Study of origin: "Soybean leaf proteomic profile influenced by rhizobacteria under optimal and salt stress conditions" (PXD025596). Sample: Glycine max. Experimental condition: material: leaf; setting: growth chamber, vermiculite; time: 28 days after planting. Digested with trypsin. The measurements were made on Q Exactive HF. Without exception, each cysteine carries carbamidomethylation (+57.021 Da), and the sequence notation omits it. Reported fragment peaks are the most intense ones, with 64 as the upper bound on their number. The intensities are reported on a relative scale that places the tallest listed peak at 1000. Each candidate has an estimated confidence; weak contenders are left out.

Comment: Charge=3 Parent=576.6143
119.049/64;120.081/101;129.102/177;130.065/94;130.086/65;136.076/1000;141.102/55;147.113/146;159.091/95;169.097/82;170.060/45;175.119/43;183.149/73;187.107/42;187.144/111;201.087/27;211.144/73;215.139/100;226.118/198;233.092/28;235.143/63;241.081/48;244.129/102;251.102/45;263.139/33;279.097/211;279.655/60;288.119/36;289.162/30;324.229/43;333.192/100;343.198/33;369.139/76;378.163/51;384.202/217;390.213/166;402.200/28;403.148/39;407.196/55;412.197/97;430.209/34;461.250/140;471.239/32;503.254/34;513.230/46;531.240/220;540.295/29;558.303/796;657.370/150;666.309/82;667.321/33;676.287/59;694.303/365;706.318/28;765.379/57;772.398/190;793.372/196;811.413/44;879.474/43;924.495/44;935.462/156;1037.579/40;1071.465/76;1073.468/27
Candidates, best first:
* KDSAEYVYDVPAGWK (99%)
Formula: C80H114N18O25
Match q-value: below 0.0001
Order taken from the database: K1-D2, S3-A4
Peak identities: 129.102 -> y1-H2O; 130.086 -> y1-NH3; 136.076 -> imm(Y); 141.102 -> int(PA-CO); 147.113 -> y1; 159.091 -> imm(W); 169.097 -> int(PA); 201.087 -> int(AE); 226.118 -> b2-H2O; 235.143 -> int(YV-CO); 244.129 -> b2; 251.102 -> int(YD-CO); 263.139 -> int(YV); 279.097 -> int(YD); 279.655 -> y5^2+; 288.119 -> int(SAE); 333.192 -> y2; 378.163 -> int(VYD); 390.213 -> y3; 402.200 -> b4; 403.148 -> int(DSAE); 412.197 -> int(PAGW); 461.250 -> y4; 513.230 -> b5-H2O; 531.240 -> b5; 558.303 -> y5; 657.370 -> y6; 666.309 -> a6; 676.287 -> b6-H2O; 694.303 -> b6; 765.379 -> a7; 772.398 -> y7; 793.372 -> b7; 935.462 -> y8; 1071.465 -> b9